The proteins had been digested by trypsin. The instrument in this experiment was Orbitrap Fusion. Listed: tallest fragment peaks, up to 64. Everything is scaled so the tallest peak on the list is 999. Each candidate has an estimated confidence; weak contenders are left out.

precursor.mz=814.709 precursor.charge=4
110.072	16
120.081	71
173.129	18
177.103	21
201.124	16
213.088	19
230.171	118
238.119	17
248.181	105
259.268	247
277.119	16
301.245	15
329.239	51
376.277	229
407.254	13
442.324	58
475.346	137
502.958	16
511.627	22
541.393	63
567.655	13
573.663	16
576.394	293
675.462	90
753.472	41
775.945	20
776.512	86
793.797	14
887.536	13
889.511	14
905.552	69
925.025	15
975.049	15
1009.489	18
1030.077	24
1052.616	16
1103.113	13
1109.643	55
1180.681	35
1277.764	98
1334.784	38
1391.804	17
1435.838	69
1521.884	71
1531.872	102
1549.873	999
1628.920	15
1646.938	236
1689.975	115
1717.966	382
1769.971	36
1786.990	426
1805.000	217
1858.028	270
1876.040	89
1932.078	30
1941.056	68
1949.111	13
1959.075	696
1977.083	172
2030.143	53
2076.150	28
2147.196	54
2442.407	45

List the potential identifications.
1. TK(tmt)VIVPDSAHGTNPASATVAGFETVTVK(tmt) (0.99)

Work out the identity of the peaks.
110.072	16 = imm H
120.081	71 = imm F
173.129	18 = internal TV-28
177.103	21 = unassigned
201.124	16 = internal TV
213.088	19 = internal PD
230.171	118 = tag ion
238.119	17 = unassigned
248.181	105 = unassigned
259.268	247 = unassigned
277.119	16 = internal FE
301.245	15 = unassigned
329.239	51 = unassigned
376.277	229 = y1
407.254	13 = unassigned
442.324	58 = unassigned
475.346	137 = y2
502.958	16 = unassigned
511.627	22 = unassigned
541.393	63 = unassigned
567.655	13 = unassigned
573.663	16 = unassigned
576.394	293 = y3
675.462	90 = y4
753.472	41 = unassigned
775.945	20 = unassigned
776.512	86 = y5
793.797	14 = unassigned
887.536	13 = y6-18
889.511	14 = unassigned
905.552	69 = y6
925.025	15 = unassigned
975.049	15 = unassigned
1009.489	18 = unassigned
1030.077	24 = b19-17^2
1052.616	16 = y7
1103.113	13 = unassigned
1109.643	55 = y8
1180.681	35 = y9
1277.764	98 = b10
1334.784	38 = b11
1391.804	17 = unassigned
1435.838	69 = b12
1521.884	71 = a13
1531.872	102 = b13-18
1549.873	999 = b13
1628.920	15 = b14-18
1646.938	236 = b14
1689.975	115 = y15-17
1717.966	382 = b15
1769.971	36 = unassigned
1786.990	426 = b16-18
1805.000	217 = b16
1858.028	270 = b17-18
1876.040	89 = b17
1932.078	30 = unassigned
1941.056	68 = unassigned
1949.111	13 = unassigned
1959.075	696 = b18-18
1977.083	172 = b18
2030.143	53 = unassigned
2076.150	28 = b19
2147.196	54 = b20
2442.407	45 = unassigned

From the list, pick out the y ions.
y1, y2, y3, y4, y5, y6, y7, y8 and y9.

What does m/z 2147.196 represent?
m/z 2147.196 corresponds to b20, i.e. the first 20 residues (TKVIVPDSAHGTNPASATVA), charge 1+.

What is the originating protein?
Probable glycine dehydrogenase (decarboxylating) subunit 2 (gcvPB, P54377), residues 164 to 191.